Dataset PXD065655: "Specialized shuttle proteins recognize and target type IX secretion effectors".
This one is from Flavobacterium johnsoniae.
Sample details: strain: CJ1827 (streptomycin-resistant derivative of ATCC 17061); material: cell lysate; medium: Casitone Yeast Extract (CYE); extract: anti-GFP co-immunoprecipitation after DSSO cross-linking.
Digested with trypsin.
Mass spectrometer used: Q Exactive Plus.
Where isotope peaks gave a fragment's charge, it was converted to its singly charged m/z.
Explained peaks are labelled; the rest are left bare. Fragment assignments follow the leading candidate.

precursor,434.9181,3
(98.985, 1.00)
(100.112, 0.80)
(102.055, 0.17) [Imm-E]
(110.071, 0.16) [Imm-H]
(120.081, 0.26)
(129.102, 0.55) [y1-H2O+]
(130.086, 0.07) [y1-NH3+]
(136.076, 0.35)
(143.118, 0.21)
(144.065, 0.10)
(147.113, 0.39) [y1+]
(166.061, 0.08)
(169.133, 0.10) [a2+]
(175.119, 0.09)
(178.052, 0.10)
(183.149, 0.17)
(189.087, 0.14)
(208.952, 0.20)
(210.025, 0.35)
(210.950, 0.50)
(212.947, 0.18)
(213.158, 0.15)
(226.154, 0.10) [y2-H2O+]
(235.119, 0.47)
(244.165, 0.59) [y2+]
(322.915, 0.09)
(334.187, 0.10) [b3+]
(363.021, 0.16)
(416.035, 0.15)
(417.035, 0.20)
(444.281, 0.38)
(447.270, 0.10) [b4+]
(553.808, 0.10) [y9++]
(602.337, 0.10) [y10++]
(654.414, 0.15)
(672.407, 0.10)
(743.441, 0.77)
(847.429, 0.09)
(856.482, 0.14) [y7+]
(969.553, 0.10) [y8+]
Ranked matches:
- VPHIIEEQIPK	99%
Calculated mass: 1301.7343 Da | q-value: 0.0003 | Protein match: N-acetylmuramic acid 6-phosphate etherase (murQ, A0A1M5J499) | Organism: Flavobacterium johnsoniae | Residues whose order the peaks leave open: I5-I9